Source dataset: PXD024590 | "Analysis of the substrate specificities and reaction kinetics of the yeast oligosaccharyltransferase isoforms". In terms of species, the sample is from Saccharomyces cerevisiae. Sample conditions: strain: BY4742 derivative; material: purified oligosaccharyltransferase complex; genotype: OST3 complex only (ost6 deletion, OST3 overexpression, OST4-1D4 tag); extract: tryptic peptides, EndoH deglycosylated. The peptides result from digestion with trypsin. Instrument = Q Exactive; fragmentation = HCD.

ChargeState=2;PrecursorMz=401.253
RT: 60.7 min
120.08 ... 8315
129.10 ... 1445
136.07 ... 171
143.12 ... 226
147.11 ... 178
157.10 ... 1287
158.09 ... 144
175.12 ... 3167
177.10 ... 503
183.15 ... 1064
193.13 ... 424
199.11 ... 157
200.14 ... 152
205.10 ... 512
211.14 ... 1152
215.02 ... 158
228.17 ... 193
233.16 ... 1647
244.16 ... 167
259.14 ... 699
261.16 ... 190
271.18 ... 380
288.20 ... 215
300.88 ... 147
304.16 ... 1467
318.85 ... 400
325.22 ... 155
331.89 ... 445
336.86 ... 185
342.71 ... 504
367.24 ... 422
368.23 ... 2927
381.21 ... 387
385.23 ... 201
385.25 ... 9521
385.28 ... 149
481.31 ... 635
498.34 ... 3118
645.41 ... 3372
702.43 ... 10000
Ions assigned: 175.12 -> y1+ +R; 288.20 -> y2+ +I; 385.25 -> y3+ +P; 498.34 -> y4+ +L; 645.41 -> y5+ +F; 702.43 -> y6+ +G; 157.10 -> b2+ +VG; 304.16 -> b3+ +F; 158.09 -> y1-NH3+; 271.18 -> y2-NH3+; 367.24 -> y3-H2O+; 368.23 -> y3-NH3+; 481.31 -> y4-NH3+; 129.10 -> a2+; 177.10 -> internal GF-CO; 183.15 -> internal LP-CO; 205.10 -> internal GF; 211.14 -> internal LP; 233.16 -> internal FL-CO; 261.16 -> internal FL; 120.08 -> Imm-F
Best match: VGFLPIR - firm
PTMs: none
Formula: C39H64N10O8
Calculated monoisotopic mass: 800.4909 Da
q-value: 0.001
Source protein: Dolichyl-diphosphooligosaccharide--protein glycosyltransferase subunit STT3 (STT3, P39007)
Protein positions: 256-262
Observed mass: 800.491 Da
Order taken from the database: none